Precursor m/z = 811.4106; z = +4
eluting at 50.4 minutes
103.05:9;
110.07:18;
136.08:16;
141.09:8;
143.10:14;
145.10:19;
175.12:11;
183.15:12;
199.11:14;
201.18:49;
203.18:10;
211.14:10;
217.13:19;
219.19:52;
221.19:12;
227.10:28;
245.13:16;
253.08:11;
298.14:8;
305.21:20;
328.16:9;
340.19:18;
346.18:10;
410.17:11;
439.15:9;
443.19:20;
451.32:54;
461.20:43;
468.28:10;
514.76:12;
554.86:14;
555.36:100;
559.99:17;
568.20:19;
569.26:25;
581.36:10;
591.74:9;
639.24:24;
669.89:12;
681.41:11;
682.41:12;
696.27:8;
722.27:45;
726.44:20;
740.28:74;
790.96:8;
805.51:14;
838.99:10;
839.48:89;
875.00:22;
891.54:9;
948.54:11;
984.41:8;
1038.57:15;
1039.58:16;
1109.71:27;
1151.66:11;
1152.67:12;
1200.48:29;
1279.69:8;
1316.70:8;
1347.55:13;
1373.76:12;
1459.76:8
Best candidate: HDDAEATPFTDFFAPELNDPEK(+304.21)K(+304.21)
ID confidence: 0.99
Precursor mass error: +3.2 ppm; Share of listed intensity explained: 61%; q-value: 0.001; Protein match: VWFA domain-containing protein (C7M84_014810, A0A3R7LXG5); Taxon: Penaeus vannamei; Observed mass: 3241.613 Da; Order not shown by the fragments: H1-A4, P8-F9, T10-D11, N18-D19, P20-K22
Matched peaks:
110.07  imm. H
199.11  int(TP)
217.13  int(PF-CO)
227.10  int(PE)
245.13  int(PF)
298.14  int(APE)
328.16  int(TPF-H2O)
340.19  int(PEL)
346.18  int(TPF)
410.17  b8-H2O^2
439.15  b4
451.32  y1
461.20  int(PFTD)
555.36  y4^2
559.99  y9^3
568.20  b5
591.74  b11-H2O^2
639.24  b6
669.89  y6^2
722.27  b7-H2O
726.44  y7^2
740.28  b7
790.96  y8^2
839.48  y9^2
875.00  y10^2
948.54  y11^2
984.41  b9
1109.71  y4
1200.48  b11
1347.55  b12

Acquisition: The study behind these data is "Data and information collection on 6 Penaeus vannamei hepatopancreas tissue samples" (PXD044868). The sample comes from Penaeus vannamei. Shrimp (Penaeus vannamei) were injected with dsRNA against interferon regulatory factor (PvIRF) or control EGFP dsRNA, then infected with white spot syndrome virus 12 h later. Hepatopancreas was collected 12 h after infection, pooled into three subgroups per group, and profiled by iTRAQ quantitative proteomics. Conditions of this sample: material: hepatopancreas; treatment: white spot syndrome virus infection; time: 12 h post infection. Proteins were proteolysed with trypsin. The measurements were made on Q Exactive HF.